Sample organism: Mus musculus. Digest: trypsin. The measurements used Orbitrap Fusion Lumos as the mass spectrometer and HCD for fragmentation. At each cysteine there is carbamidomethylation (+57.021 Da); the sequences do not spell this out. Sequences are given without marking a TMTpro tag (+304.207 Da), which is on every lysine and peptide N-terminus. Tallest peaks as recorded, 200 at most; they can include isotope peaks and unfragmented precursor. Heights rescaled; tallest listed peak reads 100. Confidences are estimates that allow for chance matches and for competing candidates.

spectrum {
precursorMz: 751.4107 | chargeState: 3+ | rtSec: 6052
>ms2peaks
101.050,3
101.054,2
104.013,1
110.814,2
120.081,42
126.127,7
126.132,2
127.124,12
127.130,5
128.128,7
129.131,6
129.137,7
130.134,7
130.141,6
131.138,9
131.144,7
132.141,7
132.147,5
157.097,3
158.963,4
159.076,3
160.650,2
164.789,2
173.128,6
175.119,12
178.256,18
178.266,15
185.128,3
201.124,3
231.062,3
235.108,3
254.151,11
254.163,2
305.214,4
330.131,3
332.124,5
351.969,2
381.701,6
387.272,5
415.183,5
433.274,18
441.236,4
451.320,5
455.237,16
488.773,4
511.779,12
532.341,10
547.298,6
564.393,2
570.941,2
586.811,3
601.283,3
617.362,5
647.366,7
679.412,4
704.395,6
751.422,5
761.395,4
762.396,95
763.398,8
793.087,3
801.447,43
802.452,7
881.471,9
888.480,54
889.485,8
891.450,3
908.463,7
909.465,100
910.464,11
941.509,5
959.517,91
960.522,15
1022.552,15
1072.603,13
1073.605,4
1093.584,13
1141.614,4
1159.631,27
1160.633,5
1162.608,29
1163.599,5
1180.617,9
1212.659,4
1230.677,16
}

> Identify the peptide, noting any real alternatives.
QVDDFLASIASPSTEVLR 99%

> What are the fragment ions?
[(175.12, "y_1"), (387.27, "y_3"), (617.36, "y_5"), (704.40, "y_6"), (801.45, "y_7"), (888.48, "y_8"), (959.52, "y_9"), (1072.60, "y_10"), (1159.63, "y_11"), (1230.68, "y_12"), (433.27, "b_1"), (532.34, "b_2"), (647.37, "b_3"), (762.40, "b_4"), (909.47, "b_5"), (1022.55, "b_6"), (1093.58, "b_7"), (1180.62, "b_8"), (941.51, "y_9-H2O"), (1141.61, "y_11-H2O"), (1212.66, "y_12-H2O"), (891.45, "b_5-H2O"), (1162.61, "b_8-H2O"), (881.47, "a_5"), (159.08, "int AS"), (173.13, "int SI-CO"), (185.13, "int LA"), (201.12, "int SI"), (231.06, "int DD"), (330.13, "int VDD"), (415.18, "int PSTE"), (120.08, "F immonium"), (305.21, "whole tag"), (126.13, "tag reporter"), (126.13, "tag reporter"), (127.12, "tag reporter"), (127.13, "tag reporter"), (128.13, "tag reporter"), (129.13, "tag reporter"), (129.14, "tag reporter"), (130.13, "tag reporter"), (130.14, "tag reporter"), (131.14, "tag reporter"), (131.14, "tag reporter"), (132.14, "tag reporter"), (132.15, "tag reporter"), (763.40, "b_4 isotope"), (802.45, "y_7 isotope"), (889.49, "y_8 isotope"), (910.46, "b_5 isotope"), (960.52, "y_9 isotope"), (1073.61, "y_10 isotope"), (1160.63, "y_11 isotope")]

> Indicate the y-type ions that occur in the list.
y1, y3, y5, y6, y7, y8, y9, y10, y11 and y12.